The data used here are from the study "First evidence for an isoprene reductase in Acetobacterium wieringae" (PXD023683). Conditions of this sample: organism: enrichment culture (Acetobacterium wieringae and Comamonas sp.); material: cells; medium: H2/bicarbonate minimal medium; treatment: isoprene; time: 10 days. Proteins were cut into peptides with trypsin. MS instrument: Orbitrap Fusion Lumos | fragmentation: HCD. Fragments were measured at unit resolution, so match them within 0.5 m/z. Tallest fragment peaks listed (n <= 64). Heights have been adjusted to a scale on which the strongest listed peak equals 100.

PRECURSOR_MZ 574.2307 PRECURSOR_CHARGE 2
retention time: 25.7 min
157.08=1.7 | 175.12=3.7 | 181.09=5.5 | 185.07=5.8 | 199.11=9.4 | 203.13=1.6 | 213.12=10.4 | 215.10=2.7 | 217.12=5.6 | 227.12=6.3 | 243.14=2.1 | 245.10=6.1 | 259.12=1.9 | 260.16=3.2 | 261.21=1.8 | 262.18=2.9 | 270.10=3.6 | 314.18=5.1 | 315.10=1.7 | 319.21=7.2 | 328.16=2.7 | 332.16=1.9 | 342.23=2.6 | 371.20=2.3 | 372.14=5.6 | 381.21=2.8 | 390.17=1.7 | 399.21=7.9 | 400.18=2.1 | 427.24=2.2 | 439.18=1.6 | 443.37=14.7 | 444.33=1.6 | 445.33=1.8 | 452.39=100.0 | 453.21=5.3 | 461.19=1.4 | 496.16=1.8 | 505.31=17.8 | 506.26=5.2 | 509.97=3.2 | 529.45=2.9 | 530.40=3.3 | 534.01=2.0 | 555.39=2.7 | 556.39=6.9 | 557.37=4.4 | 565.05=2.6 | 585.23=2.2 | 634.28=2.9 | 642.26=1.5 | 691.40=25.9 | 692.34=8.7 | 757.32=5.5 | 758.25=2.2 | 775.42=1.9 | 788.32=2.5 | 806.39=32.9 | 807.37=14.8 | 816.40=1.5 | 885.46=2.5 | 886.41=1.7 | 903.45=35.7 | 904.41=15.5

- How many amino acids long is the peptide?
  10 residues long.

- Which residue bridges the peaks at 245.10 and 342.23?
  Observed difference: 97.13. Matching residue: proline (P). Residue mass: 97.05.

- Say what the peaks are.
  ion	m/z
y8++	452.39
y8	903.45
y7	806.39
y6	691.40
y4	505.31
y8 isotope	904.41
y7 isotope	807.37
y8-H2O++	443.37
y6 isotope	692.34
y3	319.21
b2-H2O	227.12
b2	245.10
a2	217.12
y4 isotope	506.26
a3	314.18
y2	262.18
y5	634.28
b3	342.23
y8-H2O	885.46
y7-H2O	788.32

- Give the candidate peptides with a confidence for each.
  {"EDPDGEWGDK": 0.99}